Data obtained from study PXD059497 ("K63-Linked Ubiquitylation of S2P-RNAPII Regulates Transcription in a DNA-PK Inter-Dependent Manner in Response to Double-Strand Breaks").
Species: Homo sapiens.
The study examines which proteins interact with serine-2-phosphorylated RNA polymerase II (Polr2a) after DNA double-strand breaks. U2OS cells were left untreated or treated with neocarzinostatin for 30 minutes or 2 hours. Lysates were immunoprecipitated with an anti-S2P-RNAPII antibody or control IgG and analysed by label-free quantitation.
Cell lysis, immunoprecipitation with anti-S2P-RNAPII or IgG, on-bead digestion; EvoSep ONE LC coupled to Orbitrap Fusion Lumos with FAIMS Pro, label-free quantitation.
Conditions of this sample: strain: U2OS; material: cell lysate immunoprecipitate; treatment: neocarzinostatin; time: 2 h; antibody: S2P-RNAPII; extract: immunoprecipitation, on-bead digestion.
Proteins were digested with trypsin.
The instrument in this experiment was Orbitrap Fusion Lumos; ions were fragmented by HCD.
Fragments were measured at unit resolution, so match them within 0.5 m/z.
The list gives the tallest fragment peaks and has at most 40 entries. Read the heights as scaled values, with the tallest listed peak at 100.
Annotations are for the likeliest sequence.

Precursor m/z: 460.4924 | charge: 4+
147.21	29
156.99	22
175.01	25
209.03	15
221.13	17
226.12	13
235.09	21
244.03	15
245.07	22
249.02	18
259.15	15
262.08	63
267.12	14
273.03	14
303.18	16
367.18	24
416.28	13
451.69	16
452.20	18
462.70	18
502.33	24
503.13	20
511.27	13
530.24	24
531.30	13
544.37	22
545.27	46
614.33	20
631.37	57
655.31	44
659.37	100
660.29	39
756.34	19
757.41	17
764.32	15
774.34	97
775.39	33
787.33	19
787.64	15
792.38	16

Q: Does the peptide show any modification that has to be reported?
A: Yes. Mods: carbamidomethylation on C3 and carbamidomethylation on C6.

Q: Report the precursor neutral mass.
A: Computed: 1837.940 Da. Method: (m/z − 1.00728) × 4.

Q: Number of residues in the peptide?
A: Peptide length = 15 residues.

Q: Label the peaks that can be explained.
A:
| m/z | ion |
|---|---|
| 175.01 | y1 |
| 303.18 | y2 |
| 416.28 | y3 |
| 544.37 | y5 |
| 659.37 | y6 |
| 787.33 | y7 |
| 462.70 | y8²⁺ |
| 511.27 | y9²⁺ |
| 792.38 | y13²⁺ |
| 545.27 | b4 |
| 502.33 | y9-H2O²⁺ |
| 273.03 | b4²⁺ or y5²⁺ |
| 660.29 | y6 13C |

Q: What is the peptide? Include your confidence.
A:
* VRC(cam)ELC(cam)PHKDGALKR | very strong, 99%

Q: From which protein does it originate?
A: Protein AF-10 (MLLT10, P55197), residues 80 to 94 (shared; other genes: 1).